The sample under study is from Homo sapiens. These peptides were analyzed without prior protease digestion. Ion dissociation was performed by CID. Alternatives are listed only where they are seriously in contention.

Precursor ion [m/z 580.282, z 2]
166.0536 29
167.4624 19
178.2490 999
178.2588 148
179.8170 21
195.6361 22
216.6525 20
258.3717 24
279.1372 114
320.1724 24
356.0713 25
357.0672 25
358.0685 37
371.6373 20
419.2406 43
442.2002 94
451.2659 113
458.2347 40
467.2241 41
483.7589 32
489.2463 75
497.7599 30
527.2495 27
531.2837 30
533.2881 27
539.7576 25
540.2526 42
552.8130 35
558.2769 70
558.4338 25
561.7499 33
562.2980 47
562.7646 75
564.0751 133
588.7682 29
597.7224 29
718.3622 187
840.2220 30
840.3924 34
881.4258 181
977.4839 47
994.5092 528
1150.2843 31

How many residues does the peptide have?
Its length is 9 residues.

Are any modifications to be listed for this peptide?
The answer is yes: oxidation on M9.

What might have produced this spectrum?
- YRVNGQYIM[Oxidation] (confidence 99%)

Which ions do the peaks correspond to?
166.0536 y1, 279.1372 y2, 320.1724 b2, 419.2406 b3, 442.2002 y3, 489.2463 b8-17^2+, 497.7599 b8^2+, 533.2881 b4, 718.3622 b6, 840.3924 y7, 881.4258 b7, 977.4839 b8-17, 994.5092 b8

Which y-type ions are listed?
y1, y2, y3 and y7.

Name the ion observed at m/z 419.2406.
m/z 419.2406 corresponds to b3, i.e. the first 3 residues (YRV), charge 1+.

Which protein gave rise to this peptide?
Oligosaccharyltransferase complex subunit OSTC (OSTC, Q9NRP0), residues 77 to 85.